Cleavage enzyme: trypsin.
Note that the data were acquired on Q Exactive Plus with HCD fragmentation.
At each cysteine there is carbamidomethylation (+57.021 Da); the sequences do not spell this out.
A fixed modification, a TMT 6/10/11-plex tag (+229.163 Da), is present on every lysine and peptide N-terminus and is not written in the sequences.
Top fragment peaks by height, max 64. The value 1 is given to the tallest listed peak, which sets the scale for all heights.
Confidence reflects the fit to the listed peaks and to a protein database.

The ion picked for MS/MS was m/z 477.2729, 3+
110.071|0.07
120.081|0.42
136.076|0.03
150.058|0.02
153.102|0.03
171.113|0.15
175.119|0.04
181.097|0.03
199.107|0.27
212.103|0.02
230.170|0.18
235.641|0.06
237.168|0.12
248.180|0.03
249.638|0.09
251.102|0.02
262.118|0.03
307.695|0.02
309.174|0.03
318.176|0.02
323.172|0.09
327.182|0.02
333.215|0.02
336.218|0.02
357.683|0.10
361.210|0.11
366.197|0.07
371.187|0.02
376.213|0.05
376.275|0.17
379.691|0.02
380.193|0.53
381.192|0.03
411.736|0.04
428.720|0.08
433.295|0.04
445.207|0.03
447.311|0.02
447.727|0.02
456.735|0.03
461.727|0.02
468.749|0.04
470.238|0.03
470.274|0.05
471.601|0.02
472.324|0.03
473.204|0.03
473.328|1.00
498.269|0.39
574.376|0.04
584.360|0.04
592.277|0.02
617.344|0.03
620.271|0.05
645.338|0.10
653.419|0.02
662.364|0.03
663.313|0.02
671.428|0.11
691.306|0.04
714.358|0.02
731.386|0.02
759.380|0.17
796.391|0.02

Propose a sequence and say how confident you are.
1. MHFNPTPK: 99%

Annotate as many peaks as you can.
y2 at 473.33, b4++ at 380.19, imm F at 120.08, b2 at 498.27, int(PT) at 199.11, tag ion at 230.17, b4 at 759.38, y1 at 376.28, int(PT-CO) at 171.11, y2++ at 237.17, b1 at 361.21, y4 at 671.43, b3 at 645.34, b2++ at 249.64, b3++ at 323.17, b5++ at 428.72, imm H at 110.07, a2 at 470.27, y3 at 574.38, int(FN) at 262.12, a3 at 617.34, int(PT-H2O) at 181.10, b6-H2O++ at 470.24, a4 at 731.39, b4-H2O++ at 371.19, int(NP) at 212.10, a1 at 333.22, precursor-NH3+++ at 471.60, y4++ at 336.22, y4-H2O at 653.42

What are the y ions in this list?
y1, y2, y3 and y4.

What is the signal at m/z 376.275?
At m/z 376.275: y1, corresponding to the last residue (K), charge 1+.

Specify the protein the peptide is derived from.
Potassium channel protein (DQK91_07160, A0A6P1ZLY7), residues 313 to 320.